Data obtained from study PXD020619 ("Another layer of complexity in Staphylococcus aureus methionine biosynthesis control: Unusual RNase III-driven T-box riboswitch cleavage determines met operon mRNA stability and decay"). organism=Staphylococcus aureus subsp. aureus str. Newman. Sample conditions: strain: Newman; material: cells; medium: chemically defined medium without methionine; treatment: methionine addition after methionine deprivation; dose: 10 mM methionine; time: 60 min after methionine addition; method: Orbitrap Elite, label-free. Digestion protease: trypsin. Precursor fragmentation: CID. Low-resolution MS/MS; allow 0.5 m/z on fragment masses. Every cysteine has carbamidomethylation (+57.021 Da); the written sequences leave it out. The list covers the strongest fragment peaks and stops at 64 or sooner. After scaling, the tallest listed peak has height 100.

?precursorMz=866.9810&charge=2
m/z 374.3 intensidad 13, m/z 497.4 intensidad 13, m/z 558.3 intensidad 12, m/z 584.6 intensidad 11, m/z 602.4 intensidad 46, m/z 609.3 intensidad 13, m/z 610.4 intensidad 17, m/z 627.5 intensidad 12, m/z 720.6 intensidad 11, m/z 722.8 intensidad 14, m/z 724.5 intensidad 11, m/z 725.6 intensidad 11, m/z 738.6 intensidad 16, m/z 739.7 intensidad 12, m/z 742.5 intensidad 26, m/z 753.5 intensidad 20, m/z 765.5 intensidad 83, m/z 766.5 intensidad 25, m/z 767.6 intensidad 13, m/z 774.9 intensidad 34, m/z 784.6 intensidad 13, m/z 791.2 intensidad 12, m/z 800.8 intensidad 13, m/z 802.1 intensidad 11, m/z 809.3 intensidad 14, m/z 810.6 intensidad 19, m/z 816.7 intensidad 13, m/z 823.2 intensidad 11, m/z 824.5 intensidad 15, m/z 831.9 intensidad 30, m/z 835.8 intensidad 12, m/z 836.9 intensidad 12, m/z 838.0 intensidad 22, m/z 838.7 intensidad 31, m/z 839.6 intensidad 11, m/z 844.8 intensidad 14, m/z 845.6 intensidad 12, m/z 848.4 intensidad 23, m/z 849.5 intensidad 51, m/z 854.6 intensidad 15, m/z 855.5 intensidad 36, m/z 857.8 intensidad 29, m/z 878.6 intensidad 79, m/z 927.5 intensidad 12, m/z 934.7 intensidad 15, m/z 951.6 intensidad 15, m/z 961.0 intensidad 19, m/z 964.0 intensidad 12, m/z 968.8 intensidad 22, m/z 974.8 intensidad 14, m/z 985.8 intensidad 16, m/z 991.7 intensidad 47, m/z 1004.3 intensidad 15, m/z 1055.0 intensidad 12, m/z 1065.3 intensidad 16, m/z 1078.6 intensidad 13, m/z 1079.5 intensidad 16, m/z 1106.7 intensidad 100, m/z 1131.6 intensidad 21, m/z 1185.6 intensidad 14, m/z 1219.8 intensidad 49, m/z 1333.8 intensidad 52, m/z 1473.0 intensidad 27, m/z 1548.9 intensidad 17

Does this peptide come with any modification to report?
Modifications to report: none.

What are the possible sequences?
AISQNLDILYDLINK, near certain, 99%

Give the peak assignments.
y9	1106.7
y6	765.5
y7	878.6
y11	1333.8
y10	1219.8
y8	991.7
y5	602.4
b8	855.5
y13++	774.9
b13	1473.0
b7	742.5
y6 isotope	766.5
b10	1131.6
b6-NH3	610.4
y13	1548.9
b9-NH3	951.6
b5-NH3	497.4
y3	374.3
b6	627.5
b7-H2O	724.5